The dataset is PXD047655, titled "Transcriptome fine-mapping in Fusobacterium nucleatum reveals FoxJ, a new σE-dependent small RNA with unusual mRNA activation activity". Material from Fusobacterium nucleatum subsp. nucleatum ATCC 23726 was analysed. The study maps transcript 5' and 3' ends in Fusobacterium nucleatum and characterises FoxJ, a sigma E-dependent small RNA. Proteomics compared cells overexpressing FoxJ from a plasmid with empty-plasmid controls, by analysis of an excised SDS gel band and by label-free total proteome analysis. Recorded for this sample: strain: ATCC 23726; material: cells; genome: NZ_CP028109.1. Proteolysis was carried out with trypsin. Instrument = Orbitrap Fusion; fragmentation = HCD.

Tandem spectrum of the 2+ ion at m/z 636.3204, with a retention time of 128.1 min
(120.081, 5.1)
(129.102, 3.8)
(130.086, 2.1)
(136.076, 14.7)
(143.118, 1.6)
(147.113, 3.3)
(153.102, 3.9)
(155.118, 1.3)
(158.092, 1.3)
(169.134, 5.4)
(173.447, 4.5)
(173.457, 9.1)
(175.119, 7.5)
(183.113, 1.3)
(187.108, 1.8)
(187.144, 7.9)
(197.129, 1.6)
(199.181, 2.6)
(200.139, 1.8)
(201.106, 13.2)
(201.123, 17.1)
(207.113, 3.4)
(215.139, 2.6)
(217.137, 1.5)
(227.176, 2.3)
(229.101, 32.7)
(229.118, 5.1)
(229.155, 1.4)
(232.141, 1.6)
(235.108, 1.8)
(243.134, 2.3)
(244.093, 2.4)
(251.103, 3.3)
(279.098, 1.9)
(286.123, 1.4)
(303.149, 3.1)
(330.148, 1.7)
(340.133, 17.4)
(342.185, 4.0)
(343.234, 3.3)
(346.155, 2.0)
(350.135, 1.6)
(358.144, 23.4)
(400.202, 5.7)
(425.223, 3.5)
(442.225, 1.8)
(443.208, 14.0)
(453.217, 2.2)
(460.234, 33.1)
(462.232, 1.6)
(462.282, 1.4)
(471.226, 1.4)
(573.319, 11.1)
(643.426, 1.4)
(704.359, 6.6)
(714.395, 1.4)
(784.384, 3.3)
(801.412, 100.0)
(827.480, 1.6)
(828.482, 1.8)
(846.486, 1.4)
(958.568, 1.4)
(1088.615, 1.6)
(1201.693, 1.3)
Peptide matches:
1. C[Pyro-carbamidomethyl]ITIPMIPMGR (0.70)
Neutral mass: 1270.626 Da
Fragment annotation:
158.092: y(1)-NH3
175.119: y(1)
187.144: internal IT-CO
197.129: internal IT-H2O
215.139: internal IT
229.101: a(2)
232.141: y(2)
286.123: internal PMG
330.148: a(3)
340.133: b(3)-H2O
342.185: internal IPM
346.155: y(3)-NH3
358.144: b(3)
442.225: y(4)-H2O
443.208: y(4)-NH3
453.217: b(4)-H2O
460.234: y(4)
471.226: b(4)
573.319: y(5)
704.359: y(6)
784.384: y(7)-NH3
801.412: y(7)